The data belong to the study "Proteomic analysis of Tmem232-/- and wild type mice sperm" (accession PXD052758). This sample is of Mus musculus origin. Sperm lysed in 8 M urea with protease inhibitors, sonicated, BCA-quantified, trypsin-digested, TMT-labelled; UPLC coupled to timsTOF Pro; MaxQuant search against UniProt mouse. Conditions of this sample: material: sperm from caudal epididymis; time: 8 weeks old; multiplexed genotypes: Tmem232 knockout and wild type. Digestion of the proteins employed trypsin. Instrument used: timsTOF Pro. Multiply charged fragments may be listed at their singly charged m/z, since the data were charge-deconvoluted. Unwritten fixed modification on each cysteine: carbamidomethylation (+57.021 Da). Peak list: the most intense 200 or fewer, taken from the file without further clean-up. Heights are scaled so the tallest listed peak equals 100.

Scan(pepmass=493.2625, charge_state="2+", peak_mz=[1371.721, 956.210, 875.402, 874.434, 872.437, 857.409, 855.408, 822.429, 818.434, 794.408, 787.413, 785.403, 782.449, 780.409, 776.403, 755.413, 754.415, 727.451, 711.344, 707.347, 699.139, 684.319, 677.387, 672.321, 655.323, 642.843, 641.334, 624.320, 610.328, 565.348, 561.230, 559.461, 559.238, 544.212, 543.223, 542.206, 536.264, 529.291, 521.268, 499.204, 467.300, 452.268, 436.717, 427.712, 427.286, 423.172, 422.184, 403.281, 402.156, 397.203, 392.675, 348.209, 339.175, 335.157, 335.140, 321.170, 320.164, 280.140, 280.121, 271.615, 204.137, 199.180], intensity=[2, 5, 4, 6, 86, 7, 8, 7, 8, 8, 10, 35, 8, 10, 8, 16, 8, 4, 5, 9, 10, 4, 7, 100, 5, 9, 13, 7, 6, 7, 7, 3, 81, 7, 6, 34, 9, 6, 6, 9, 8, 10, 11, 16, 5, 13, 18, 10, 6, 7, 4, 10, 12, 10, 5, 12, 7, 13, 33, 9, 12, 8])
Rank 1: ISIIHSCR
Estimated probability: 0.99
PTMs: only the fixed ones
Matched intensity: 53%
Taxon: Mus musculus
Neutral mass: 984.510 Da
Residues whose order the peaks leave open: S6-R8
Peak identities:
271.615 y4-NH3²⁺
280.121 y4²⁺
397.203 b7-H2O²⁺
422.184 y3
427.286 b4
427.712 y7-H2O²⁺
436.717 y7²⁺
542.206 y4-NH3
559.238 y4
672.321 y5
785.403 y6
855.408 y7-NH3
872.437 y7